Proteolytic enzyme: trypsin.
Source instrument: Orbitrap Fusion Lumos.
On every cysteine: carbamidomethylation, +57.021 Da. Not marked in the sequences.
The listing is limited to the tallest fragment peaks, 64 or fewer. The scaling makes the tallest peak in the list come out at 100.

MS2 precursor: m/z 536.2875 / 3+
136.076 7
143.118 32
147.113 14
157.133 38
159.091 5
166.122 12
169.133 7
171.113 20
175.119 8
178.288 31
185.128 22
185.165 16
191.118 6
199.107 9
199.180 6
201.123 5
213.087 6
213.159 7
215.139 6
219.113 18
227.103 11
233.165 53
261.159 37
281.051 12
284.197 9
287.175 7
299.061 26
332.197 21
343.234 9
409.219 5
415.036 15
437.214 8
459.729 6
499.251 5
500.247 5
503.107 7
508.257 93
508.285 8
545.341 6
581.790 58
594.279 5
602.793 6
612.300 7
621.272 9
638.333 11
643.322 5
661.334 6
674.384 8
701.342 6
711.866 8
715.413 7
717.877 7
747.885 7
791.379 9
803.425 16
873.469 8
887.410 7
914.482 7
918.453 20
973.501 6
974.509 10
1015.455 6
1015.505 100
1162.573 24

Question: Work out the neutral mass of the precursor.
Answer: 1605.841 Da, found by subtracting 1.00728 from the m/z and multiplying the difference by 3.

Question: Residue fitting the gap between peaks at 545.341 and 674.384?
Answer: Gap 129.043: glutamate (E), residue mass 129.043.

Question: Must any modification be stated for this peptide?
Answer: No, none to report.

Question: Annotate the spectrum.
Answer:
- y1 +K, 147.113
- y4 +ERL, 545.341
- y5 +E, 674.384
- y6 +E, 803.425
- y7 +D, 918.453
- y7(2+), 459.729
- y8 +P, 1015.505
- y8(2+), 508.257
- y9 +F, 1162.573
- y9(2+), 581.790
- y10(2+) +L, 638.333
- y11(2+) +F, 711.866
- b2 +LA, 185.128
- b3 +F, 332.197
- y8-H2O(2+), 499.251
- a2, 157.133
- int(AF-CO), 191.118
- int(PD), 213.087
- int(AF), 219.113
- int(FL-CO), 233.165
- int(FL), 261.159

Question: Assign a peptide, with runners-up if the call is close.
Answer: LAFLFPDEEERLK
Probability: 0.99

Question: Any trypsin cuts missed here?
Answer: 1 skipped, after R11.